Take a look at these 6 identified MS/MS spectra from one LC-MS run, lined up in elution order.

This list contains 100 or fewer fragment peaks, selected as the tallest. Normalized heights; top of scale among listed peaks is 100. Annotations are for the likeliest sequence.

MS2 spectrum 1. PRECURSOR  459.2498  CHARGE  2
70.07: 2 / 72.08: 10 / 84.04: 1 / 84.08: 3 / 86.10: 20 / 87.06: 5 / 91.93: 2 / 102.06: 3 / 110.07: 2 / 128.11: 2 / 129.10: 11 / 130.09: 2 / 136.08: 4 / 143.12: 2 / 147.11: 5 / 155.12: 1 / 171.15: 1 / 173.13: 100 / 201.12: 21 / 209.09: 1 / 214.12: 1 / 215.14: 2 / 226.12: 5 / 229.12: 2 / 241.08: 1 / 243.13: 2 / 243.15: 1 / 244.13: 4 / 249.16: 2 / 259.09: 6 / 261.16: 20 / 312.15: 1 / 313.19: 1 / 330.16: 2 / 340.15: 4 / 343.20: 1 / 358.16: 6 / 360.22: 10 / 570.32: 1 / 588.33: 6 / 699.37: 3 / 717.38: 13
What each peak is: 147.11 is y1 +K; 261.16 is y2 +N; 360.22 is y3 +V; 588.33 is y5 +EV; 717.38 is y6 +E; 201.12 is b2 +SL; 330.16 is b3 +E; 129.10 is y1-H2O; 130.09 is y1-NH3; 243.15 is y2-H2O; 244.13 is y2-NH3; 343.20 is y3-NH3; 570.32 is y5-H2O; 699.37 is y6-H2O; 312.15 is b3-H2O; 173.13 is a2; 214.12 is internal VN; 215.14 is internal LE-CO; 229.12 is internal EV; 241.08 is internal EE-H2O; 243.13 is internal LE; 259.09 is internal EE; 313.19 is internal VVN; 340.15 is internal EEV-H2O; 358.16 is internal EEV; 72.08 is immonium V; 84.04 is immonium E-H2O; 84.08 is immonium K-NH3; 86.10 is immonium L/I; 87.06 is immonium N; 102.06 is immonium E
ID: SLEEVVNK, probability 0.99
Mods: none
Order not shown by the fragments: S1-L2, E4-V5

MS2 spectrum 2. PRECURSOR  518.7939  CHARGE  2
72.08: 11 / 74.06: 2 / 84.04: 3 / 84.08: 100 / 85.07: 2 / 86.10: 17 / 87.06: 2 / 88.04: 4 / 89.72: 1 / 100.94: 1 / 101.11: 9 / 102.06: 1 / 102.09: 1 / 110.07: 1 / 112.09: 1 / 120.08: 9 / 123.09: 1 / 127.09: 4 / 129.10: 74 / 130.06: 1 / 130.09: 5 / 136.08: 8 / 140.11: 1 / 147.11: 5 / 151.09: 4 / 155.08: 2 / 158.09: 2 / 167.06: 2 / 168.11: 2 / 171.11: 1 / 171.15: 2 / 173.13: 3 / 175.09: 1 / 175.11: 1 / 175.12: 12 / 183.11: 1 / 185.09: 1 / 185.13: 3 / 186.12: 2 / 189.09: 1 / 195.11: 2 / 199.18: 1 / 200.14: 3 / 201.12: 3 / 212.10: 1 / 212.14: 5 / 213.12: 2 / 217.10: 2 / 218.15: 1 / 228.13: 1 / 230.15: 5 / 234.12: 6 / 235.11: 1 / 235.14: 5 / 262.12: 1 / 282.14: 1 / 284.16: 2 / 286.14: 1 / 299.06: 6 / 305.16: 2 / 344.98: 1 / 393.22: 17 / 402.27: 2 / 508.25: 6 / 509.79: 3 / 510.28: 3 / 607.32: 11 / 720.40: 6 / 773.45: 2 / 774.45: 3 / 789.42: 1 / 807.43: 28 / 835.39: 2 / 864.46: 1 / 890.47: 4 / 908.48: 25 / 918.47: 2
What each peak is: 175.12 is y1 +R; 393.22 is y3 +AF; 508.25 is y4 +D; 607.32 is y5 +V; 720.40 is y6 +I; 807.43 is y7 +S; 908.48 is y8 +T; 230.15 is b2 +KT; 158.09 is y1-NH3; 305.16 is y2-NH3; 789.42 is y7-H2O; 890.47 is y8-H2O; 212.14 is b2-H2O; 213.12 is b2-NH3; 101.11 is a1; 509.79 is prec-H2O²⁺; 510.28 is prec-NH3²⁺; 286.14 is internal VDA; 72.08 is immonium V; 74.06 is immonium T; 84.08 is immonium K-NH3; 86.10 is immonium L/I; 88.04 is immonium D; 112.09 is immonium R-NH3; 120.08 is immonium F
ID: KTSIVDAFR, probability 0.99
Mods: none
Order not shown by the fragments: A7-F8

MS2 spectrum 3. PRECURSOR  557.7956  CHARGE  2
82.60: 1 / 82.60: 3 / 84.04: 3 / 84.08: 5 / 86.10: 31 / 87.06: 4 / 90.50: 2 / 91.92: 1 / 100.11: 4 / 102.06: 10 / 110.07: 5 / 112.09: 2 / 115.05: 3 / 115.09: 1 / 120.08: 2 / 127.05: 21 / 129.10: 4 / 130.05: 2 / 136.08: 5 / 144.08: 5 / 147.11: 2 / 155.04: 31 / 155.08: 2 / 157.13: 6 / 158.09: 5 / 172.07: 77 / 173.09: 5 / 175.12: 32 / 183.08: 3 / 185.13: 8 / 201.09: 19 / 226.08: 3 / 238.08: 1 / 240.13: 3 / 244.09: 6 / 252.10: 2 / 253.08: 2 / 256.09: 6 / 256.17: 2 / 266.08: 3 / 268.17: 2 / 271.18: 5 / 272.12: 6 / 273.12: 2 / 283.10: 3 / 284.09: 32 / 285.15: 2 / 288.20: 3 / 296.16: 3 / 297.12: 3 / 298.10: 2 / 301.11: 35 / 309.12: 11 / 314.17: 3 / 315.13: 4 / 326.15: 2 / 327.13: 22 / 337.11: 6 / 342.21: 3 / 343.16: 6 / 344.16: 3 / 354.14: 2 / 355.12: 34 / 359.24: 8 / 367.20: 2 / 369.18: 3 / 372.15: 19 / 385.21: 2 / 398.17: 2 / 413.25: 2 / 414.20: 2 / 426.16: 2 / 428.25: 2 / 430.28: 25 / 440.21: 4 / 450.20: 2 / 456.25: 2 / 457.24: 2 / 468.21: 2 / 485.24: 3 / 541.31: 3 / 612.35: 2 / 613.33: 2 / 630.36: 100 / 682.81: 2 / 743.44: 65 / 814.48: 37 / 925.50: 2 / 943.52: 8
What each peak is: 175.12 is y1 +R; 288.20 is y2 +L; 359.24 is y3 +A; 430.28 is y4 +A; 630.36 is y6 +AE; 743.44 is y7 +I; 814.48 is y8 +A; 943.52 is y9 +E; 172.07 is b2 +GN; 301.11 is b3 +E; 372.15 is b4 +A; 485.24 is b5 +I; 158.09 is y1-NH3; 271.18 is y2-NH3; 342.21 is y3-NH3; 413.25 is y4-NH3; 541.31 is y5-H2O; 612.35 is y6-H2O; 613.33 is y6-NH3; 925.50 is y9-H2O; 155.04 is b2-NH3; 283.10 is b3-H2O; 284.09 is b3-NH3; 354.14 is b4-H2O; 355.12 is b4-NH3; 468.21 is b5-NH3; 144.08 is a2; 273.12 is a3; 344.16 is a4; 457.24 is a5; 157.13 is internal AI-CO; 173.09 is internal EA-CO; 183.08 is internal EA-H2O; 185.13 is internal AI; 201.09 is internal EA; 226.08 is internal NE-H2O; 244.09 is internal NE; 256.17 is internal AIA; 272.12 is internal AEA; 296.16 is internal EAI-H2O; 297.12 is internal NEA-H2O; 314.17 is internal EAI; 315.13 is internal NEA; 343.16 is internal AEAA; 385.21 is internal EAIA; 84.04 is immonium E-H2O; 86.10 is immonium L/I; 87.06 is immonium N; 102.06 is immonium E; 112.09 is immonium R-NH3
ID: GNEAIAEAALR, probability 0.95; else GNEAIAEAAIR, probability 0.05
Mods: none
Order not shown by the fragments: G1-N2, A6-E7

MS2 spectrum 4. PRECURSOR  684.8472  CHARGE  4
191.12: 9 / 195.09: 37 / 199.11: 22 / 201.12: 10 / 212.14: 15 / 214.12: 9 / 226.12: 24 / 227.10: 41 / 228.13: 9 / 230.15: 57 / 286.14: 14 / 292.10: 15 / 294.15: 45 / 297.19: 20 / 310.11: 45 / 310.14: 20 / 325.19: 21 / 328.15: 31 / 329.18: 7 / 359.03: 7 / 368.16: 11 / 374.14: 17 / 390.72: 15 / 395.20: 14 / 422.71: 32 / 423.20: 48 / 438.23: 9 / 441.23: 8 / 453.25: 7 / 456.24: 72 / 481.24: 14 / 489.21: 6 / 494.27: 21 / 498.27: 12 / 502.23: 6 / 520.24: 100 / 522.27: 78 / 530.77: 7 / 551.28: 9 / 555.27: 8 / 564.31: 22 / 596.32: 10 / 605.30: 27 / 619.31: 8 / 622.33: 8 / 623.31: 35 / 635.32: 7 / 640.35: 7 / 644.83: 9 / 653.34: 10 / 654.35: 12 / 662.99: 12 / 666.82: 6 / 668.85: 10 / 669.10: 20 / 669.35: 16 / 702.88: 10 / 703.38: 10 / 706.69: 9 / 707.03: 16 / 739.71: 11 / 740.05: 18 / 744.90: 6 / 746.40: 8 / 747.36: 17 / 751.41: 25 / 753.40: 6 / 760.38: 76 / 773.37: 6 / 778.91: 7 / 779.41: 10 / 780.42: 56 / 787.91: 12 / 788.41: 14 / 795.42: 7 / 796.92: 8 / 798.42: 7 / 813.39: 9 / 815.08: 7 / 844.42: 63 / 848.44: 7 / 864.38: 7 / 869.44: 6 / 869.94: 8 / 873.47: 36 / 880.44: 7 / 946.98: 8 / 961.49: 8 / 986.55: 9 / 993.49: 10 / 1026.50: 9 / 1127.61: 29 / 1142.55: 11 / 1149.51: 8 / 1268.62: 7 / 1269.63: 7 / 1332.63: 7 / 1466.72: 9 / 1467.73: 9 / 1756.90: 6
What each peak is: 294.15 is y2 +M(ox)K; 520.24 is y4 +PE; 619.31 is y5 +V; 747.36 is y7 +GA; 844.42 is y8 +P; 422.71 is y8²⁺; 1332.63 is y12; 666.82 is y12²⁺; 773.37 is y14²⁺ +NV; 880.44 is y16²⁺ +TL; 993.49 is y18²⁺ +PE; 195.09 is b2 +HG; 310.11 is b3 +D; 423.20 is b4 +L; 522.27 is b5 +V; 623.31 is b6 +T; 751.41 is b7 +K; 596.32 is b11²⁺; 653.34 is b12²⁺ +N; 702.88 is b13²⁺ +V; 753.40 is b14²⁺ +T; 796.92 is b15²⁺ +S; 946.98 is b17²⁺ +YH; 706.69 is b20³⁺ +PGA; 739.71 is b21³⁺ +V; 815.08 is b23³⁺ +PE; 230.15 is y2-CH4SO; 456.24 is y4-CH4SO; 502.23 is y4-H2O; 780.42 is y8-CH4SO; 390.72 is y8-CH4SO²⁺; 1268.62 is y12-CH4SO; 848.44 is y16-CH4SO²⁺; 961.49 is y18-CH4SO²⁺; 292.10 is b3-H2O; 605.30 is b6-H2O; 530.77 is b10-H2O²⁺; 644.83 is b12-NH3²⁺; 787.91 is b15-H2O²⁺; 869.44 is b16-H2O²⁺; 869.94 is b16-NH3²⁺; 395.20 is a4; 494.27 is a5; 668.85 is prec-CH4SO⁴⁺; 199.11 is internal PE-CO; 201.12 is internal VT; 214.12 is internal NV; 226.12 is internal PGA; 227.10 is internal PE; 228.13 is internal LN; 286.14 is internal GDL; 310.14 is internal PET-H2O; 325.19 is internal PGAV; 328.15 is internal PET; 329.18 is internal TLN; 374.14 is internal PEM(ox); 441.23 is internal PETL; 489.21 is internal TSYH; 551.28 is internal PGAVPE; 555.27 is internal PETLN; 654.35 is internal PETLNV; 669.10 is prec-CH4SO⁴⁺ 13C; 669.35 is prec-CH4SO⁴⁺ 13C2; 703.38 is b13²⁺ 13C; 707.03 is b20³⁺ 13C; 740.05 is b21³⁺ 13C; 788.41 is b15-H2O²⁺ 13C; 1269.63 is y12-CH4SO 13C
ID: HGDLVTKPETLNVTSYHPGAVPEM(ox)K, probability 0.99
Mods: oxidation on M24
Order not shown by the fragments: H1-G2, P8-E9, T10-L11, Y16-H17, G19-A20, P22-E23, M24-K25

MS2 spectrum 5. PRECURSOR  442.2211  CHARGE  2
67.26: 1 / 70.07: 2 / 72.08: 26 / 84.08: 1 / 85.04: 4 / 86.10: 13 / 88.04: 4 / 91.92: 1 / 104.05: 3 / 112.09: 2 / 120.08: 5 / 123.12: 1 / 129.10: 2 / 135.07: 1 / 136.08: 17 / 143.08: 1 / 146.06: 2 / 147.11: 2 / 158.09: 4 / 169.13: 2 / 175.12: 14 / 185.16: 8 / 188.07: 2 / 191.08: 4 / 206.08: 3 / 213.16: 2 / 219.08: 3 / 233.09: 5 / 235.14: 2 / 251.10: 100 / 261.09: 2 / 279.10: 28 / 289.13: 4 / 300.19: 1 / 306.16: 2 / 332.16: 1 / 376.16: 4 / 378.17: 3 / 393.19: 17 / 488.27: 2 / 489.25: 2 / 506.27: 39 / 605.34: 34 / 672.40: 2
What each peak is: 175.12 is y1 +R; 306.16 is y2 +M; 393.19 is y3 +S; 506.27 is y4 +L; 605.34 is y5 +V; 279.10 is b2 +DY; 378.17 is b3 +V; 158.09 is y1-NH3; 289.13 is y2-NH3; 376.16 is y3-NH3; 488.27 is y4-H2O; 489.25 is y4-NH3; 261.09 is b2-H2O; 88.04 is a1; 251.10 is a2; 185.16 is internal VL-CO; 213.16 is internal VL; 219.08 is internal SM; 300.19 is internal VLS; 72.08 is immonium V; 86.10 is immonium L/I; 104.05 is immonium M; 112.09 is immonium R-NH3; 136.08 is immonium Y
ID: DYVLSMR, probability 0.99
Mods: none
Order not shown by the fragments: D1-Y2

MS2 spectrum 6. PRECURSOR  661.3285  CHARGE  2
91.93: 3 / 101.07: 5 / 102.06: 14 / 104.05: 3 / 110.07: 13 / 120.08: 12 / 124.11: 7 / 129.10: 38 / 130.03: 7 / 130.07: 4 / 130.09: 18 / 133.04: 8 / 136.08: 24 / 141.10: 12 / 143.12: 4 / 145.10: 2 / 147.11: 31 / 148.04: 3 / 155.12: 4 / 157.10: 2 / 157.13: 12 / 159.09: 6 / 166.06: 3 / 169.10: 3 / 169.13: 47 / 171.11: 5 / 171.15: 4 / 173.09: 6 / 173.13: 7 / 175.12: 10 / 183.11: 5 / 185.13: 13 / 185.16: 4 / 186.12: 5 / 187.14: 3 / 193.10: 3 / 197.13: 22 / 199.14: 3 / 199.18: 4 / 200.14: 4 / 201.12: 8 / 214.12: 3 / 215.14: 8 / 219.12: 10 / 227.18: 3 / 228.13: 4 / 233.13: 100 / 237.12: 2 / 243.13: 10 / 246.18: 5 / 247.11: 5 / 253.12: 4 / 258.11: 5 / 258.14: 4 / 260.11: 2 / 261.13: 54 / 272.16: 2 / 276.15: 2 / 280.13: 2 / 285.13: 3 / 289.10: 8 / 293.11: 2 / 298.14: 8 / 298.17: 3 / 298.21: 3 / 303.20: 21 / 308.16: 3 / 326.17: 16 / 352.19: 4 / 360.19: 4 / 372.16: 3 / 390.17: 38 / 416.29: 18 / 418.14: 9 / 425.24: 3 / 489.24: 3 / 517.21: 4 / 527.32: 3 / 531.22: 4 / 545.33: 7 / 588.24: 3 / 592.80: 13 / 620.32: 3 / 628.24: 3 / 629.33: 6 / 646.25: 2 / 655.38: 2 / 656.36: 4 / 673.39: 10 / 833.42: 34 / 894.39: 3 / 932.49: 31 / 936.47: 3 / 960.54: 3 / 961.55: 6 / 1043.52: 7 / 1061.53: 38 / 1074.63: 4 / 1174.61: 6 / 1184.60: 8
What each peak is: 147.11 is y1 +K; 246.18 is y2 +V; 303.20 is y3 +G; 416.29 is y4 +L; 545.33 is y5 +E; 673.39 is y6 +Q; 833.42 is y7 +C(cam); 932.49 is y8 +V; 1061.53 is y9 +E; 1174.61 is y10 +L; 261.13 is b2 +M(ox)L; 390.17 is b3 +E; 489.24 is b4 +V; 129.10 is y1-H2O; 130.09 is y1-NH3; 527.32 is y5-H2O; 655.38 is y6-H2O; 656.36 is y6-NH3; 1043.52 is y9-H2O; 197.13 is b2-CH4SO; 326.17 is b3-CH4SO; 372.16 is b3-H2O; 425.24 is b4-CH4SO; 233.13 is a2; 629.33 is prec-CH4SO²⁺; 143.12 is internal LG-CO; 157.10 is internal GV; 171.11 is internal LG; 215.14 is internal LE-CO; 243.13 is internal LE; 258.11 is internal QE; 260.11 is internal VC(cam); 289.10 is internal C(cam)Q; 418.14 is internal C(cam)QE; 517.21 is internal EVC(cam)Q; 531.22 is internal C(cam)QEL; 101.07 is immonium Q; 102.06 is immonium E; 104.05 is immonium M; 133.04 is immonium C(cam)
ID: M(ox)LEVC(cam)QELGVK, probability 0.99
Mods: oxidation on M1 and carbamidomethylation on C5
Order not shown by the fragments: none

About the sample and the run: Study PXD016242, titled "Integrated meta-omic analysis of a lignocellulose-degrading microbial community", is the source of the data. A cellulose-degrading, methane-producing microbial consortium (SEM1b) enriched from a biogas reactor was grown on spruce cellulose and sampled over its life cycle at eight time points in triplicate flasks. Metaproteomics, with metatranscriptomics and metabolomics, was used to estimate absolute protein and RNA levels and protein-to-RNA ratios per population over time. Sample details: organism: SEM1b microbial consortium (Ruminiclostridium thermocellum, Coprothermobacter proteolyticus, Methanothermobacter thermautotrophicus and others); material: cells from culture; medium: spruce cellulose medium; time: 13 h. Proteins were subjected to digestion with trypsin. Run on Q Exactive, fragmented with HCD.